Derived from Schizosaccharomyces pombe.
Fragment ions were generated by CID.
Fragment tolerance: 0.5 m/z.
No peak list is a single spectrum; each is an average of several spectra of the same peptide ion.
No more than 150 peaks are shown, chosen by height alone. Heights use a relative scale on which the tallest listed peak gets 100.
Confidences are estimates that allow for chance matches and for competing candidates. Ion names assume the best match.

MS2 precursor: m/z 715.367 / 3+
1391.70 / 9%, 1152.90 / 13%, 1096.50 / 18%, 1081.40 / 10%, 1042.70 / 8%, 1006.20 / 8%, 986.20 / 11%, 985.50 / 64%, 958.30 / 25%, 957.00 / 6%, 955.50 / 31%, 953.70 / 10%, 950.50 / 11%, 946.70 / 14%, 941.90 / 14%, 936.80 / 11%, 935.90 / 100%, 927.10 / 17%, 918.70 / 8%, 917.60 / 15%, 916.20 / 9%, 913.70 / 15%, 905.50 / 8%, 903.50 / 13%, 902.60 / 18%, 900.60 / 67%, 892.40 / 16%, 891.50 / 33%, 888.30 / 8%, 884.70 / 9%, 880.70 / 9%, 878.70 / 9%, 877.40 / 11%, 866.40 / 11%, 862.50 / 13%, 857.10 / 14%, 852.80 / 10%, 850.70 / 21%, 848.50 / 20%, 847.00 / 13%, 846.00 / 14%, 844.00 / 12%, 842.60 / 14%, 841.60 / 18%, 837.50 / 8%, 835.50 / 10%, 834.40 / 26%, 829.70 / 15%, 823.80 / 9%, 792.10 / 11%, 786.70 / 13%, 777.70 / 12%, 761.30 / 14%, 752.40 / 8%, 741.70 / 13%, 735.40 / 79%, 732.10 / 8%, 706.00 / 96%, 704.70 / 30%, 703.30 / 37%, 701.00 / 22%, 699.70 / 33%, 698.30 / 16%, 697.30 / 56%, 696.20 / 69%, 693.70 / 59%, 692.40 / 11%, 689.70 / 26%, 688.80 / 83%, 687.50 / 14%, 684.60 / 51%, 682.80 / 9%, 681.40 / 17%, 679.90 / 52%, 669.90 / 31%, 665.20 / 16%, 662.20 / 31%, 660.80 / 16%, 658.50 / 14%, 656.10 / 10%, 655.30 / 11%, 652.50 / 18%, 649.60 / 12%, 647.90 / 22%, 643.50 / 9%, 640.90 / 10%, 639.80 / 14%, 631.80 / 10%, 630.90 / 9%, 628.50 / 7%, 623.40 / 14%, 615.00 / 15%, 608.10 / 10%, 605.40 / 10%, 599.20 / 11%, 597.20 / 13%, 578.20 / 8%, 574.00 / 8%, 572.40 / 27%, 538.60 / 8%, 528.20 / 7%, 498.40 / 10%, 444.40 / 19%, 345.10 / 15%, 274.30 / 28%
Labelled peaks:
| m/z | ion |
|---|---|
| 274.30 | y2 |
| 345.10 | y3 |
| 444.40 | y4 |
| 572.40 | y5 |
| 605.40 | b11²⁺ or b6-H2O |
| 623.40 | b6 |
| 639.80 | y11²⁺ or b12-H2O²⁺ |
| 735.40 | y6 |
| 848.50 | y7 |
| 891.50 | b16-H2O²⁺ |
| 900.60 | b16²⁺ |
| 917.60 | y8-H2O |
| 918.70 | y8-H2O iso1 |
| 935.90 | b17²⁺ |
| 955.50 | y17²⁺ |
| 985.50 | b18²⁺ |
| 1096.50 | b10 |
Peptide candidates:
1. SFSSTLDETQLSLYQVAVR: near certain
Mods: none; Elemental formula: C94H150N24O33; Intensity explained: 26%; From protein: Nucleolar complex-associated protein 3 (noc3, O94288); Protein positions: 320-338; Order not fixed by the main ion series: S1-F2, S3-L6, D7-Q10, L11-S12